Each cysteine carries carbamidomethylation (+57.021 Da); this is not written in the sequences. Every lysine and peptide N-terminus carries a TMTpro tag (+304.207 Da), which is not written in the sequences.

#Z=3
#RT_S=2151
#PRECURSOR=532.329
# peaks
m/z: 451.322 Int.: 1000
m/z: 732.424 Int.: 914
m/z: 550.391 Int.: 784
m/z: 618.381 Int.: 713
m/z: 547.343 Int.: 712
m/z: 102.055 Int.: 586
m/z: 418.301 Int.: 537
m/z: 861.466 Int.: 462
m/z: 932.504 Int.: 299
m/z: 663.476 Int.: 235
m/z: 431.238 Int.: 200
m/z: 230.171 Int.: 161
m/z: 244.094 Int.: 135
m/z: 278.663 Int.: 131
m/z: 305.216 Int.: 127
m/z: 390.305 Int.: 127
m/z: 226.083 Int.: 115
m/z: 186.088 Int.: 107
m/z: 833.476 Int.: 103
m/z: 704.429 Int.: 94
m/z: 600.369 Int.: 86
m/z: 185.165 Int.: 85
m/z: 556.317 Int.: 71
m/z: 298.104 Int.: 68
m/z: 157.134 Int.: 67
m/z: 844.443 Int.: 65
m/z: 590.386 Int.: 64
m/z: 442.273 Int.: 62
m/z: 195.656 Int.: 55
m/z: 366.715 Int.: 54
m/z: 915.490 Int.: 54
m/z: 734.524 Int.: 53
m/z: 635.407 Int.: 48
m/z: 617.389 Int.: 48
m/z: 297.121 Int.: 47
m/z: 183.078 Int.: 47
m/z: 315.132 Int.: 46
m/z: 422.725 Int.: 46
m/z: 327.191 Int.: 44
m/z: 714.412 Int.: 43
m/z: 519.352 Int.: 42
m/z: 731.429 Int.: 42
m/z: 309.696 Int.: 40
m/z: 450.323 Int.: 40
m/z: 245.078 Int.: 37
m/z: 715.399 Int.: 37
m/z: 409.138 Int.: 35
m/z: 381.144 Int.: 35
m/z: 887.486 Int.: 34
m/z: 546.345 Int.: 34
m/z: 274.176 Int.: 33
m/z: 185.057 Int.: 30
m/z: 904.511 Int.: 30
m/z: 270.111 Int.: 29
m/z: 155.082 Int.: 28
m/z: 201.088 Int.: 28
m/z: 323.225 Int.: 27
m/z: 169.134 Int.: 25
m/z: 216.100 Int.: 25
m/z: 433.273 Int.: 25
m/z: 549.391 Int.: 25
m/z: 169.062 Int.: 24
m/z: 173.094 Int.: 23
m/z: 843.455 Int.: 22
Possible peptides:
* IEANEALVK - 99%
Mods: only the fixed ones
Chemical formula: C59[13C]14H125N13[15N]4O21
Monoisotopic mass: 1593.9587 Da
Protein match: ATP synthase F(1) complex subunit delta, mitochondrial (Atp5f1d, Q9D3D9)
Position in protein: 157-165
Protein's organism: Mus musculus
Matched peaks:
y1	451.322
y2	550.391
y3	663.476
b1	418.301
b2	547.343
b3	618.381
b4	732.424
b5	861.466
b6	932.504
b3-18	600.369
b4-18	714.412
b4-17	715.399
b5-18	843.455
b5-17	844.443
a1	390.305
a2	519.352
a3	590.386
a4	704.429
a5	833.476
a6	904.511
int. EA-28	173.094
int. EA-18	183.078
int. AN	186.088
int. EA	201.088
int. NE-28	216.100
int. NE-18	226.083
int. NE	244.094
int. EAN-18	297.121
int. EAN	315.132
immonium E	102.055
whole tag	305.216

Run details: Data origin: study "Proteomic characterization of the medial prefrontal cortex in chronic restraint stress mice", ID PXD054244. Sample origin: Mus musculus. The sample: material: medial prefrontal cortex. Enzyme: trypsin. Instrument of acquisition: Orbitrap Fusion Lumos.